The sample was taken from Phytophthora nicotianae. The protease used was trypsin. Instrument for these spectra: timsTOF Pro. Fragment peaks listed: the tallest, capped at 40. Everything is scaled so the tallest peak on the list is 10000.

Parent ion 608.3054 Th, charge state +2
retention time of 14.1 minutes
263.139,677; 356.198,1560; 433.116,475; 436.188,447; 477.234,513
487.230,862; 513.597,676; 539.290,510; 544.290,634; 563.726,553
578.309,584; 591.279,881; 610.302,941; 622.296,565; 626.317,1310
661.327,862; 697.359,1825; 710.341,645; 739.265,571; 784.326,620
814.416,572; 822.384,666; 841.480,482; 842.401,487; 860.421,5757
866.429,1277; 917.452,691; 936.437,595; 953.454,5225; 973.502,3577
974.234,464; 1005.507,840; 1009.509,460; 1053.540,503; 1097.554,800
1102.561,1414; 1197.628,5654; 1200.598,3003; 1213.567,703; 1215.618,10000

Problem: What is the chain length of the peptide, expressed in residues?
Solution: The peptide is 11 residues long.

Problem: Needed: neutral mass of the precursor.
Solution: The neutral mass is 1214.596 Da, from (m/z − 1.00728) × 2.

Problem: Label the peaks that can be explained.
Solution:
* 539.290 = y5
* 626.317 = y6 +S
* 697.359 = y7 +A
* 860.421 = y8 +Y
* 973.502 = y9 +L
* 356.198 = b3 +NQL
* 842.401 = y8-H2O
* 822.384 = b7-H2O
* 1215.618 = precursor

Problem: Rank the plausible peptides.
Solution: NQLYASYATGK
Estimated probability: 99%
Alternative assignments: -